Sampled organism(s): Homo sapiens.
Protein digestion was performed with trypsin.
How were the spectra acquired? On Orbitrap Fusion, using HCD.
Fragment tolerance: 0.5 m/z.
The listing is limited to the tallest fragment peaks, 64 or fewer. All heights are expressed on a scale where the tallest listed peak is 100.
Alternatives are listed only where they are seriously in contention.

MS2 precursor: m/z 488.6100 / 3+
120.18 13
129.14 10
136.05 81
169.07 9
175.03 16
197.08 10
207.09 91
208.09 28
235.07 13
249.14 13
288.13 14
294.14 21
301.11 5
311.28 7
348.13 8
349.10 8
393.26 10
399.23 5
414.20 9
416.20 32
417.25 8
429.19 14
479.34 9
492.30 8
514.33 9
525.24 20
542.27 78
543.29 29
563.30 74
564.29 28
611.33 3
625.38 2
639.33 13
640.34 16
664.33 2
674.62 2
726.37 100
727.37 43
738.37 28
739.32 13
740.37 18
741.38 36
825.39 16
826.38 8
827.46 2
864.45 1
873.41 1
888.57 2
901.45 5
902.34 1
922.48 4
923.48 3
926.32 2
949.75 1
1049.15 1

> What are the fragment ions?
120.18 [F immonium], 136.05 [Y immonium], 175.03 [y(1)], 288.13 [y(2)], 311.28 [b(5)-18^2], 399.23 [y(3)-17], 416.20 [y(3)], 417.25 [y(3)+i], 429.19 [b(3)], 525.24 [b(4)-17 or b(8)^2], 542.27 [b(4)], 543.29 [b(4)+i], 563.30 [y(4)], 564.29 [y(4)+i], 611.33 [a(5)], 639.33 [b(5)], 726.37 [y(5)], 727.37 [y(5)+i], 738.37 [b(6)], 739.32 [b(6)+i], 825.39 [y(6)], 826.38 [y(6)+i], 901.45 [b(7)], 902.34 [b(7)+i], 922.48 [y(7)]

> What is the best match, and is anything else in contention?
* KWNLPVYFQIR | very strong